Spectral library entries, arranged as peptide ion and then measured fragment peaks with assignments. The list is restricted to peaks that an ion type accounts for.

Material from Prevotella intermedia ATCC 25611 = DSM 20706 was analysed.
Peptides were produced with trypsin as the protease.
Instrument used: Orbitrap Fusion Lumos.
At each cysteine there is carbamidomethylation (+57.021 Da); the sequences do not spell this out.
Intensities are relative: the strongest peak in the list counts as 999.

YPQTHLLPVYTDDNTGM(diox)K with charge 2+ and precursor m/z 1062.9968
110.071 73 immonium H
129.102 109 y(1)-H2O
136.075 104 immonium Y
147.112 100 y(1)
197.128 69 PV internal
226.118 119 PQ internal
233.128 110 a(2)
239.114 100 TH internal
251.150 124 HL internal
309.155 94 PQT-H2O internal
310.143 122 y(2)
327.166 96 PQT internal
352.198 152 THL internal
360.192 100 PVY internal
364.234 50 HLL internal
367.165 237 y(3)
371.171 72 b(3)-H2O
389.182 49 b(3)
464.226 130 PQTH internal
465.282 57 THLL internal
468.211 178 y(4)
472.218 69 b(4)-H2O
490.232 90 b(4)
495.171 55 YTDD internal
565.228 60 y(5)-NH3
577.308 257 PQTHL internal
582.255 315 y(5)
599.294 143 a(5)
609.279 100 b(5)-H2O
627.289 168 b(5)
690.392 125 PQTHLL internal
691.291 55 PVYTDD internal
697.281 256 y(6)
712.377 258 a(6)
722.359 112 b(6)-H2O
740.372 418 b(6)
812.308 132 y(7)
825.461 149 a(7)
853.455 370 b(7)
913.355 193 y(8)
1049.579 71 b(9)
1053.984 91 parent-H2O^2
1076.417 245 y(9)
1254.528 127 y(11)-H2O
1255.519 133 y(11)-NH3
1272.538 999 y(11)
1385.620 302 y(12)
1498.699 63 y(13)
1635.765 53 y(14)
1636.766 67 y(14) 13C
Probability correct: 0.90

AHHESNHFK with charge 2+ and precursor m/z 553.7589
110.072 378 immonium H
120.081 211 immonium F
129.103 296 y(1)-H2O
181.110 394 a(2)
209.105 999 b(2)
294.183 177 y(2)
346.163 185 b(3)
407.177 505 b(7)^2
449.715 492 y(7)^2
632.317 193 y(5)
761.362 245 y(6)
898.423 675 y(7)
Probability correct: 0.98

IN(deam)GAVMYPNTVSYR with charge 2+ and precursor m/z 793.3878
136.075 101 immonium Y
173.055 39 N(deam)G internal
175.119 92 y(1)
198.087 23 NT-H2O internal
216.098 71 NT internal
228.134 32 GAV internal
231.115 28 VM internal
244.093 449 N(deam)GA internal
286.139 27 b(3)
295.141 27 PNT-H2O internal
297.156 49 NTV-H2O internal
313.151 34 PNT internal
315.166 177 NTV internal
329.182 82 a(4)
339.166 43 b(4)-H2O
343.161 324 N(deam)GAV internal
357.177 38 b(4)
412.221 33 PNTV internal
418.717 26 y(7)^2
425.215 65 y(3)
428.250 114 a(5)
456.246 27 b(5)
524.282 34 y(4)
625.330 34 y(5)
722.349 23 y(6)-NH3
739.373 44 y(6)
818.414 28 y(7)-H2O
819.401 78 y(7)-NH3
836.425 999 y(7)
982.465 39 y(8)-NH3
999.489 562 y(8)
1113.504 24 y(9)-NH3
1130.528 686 y(9)
1229.596 219 y(10)
1300.634 50 y(11)
1357.655 52 y(12)
1472.681 93 y(13)
1473.684 100 y(13) 13C
Probability correct: 0.99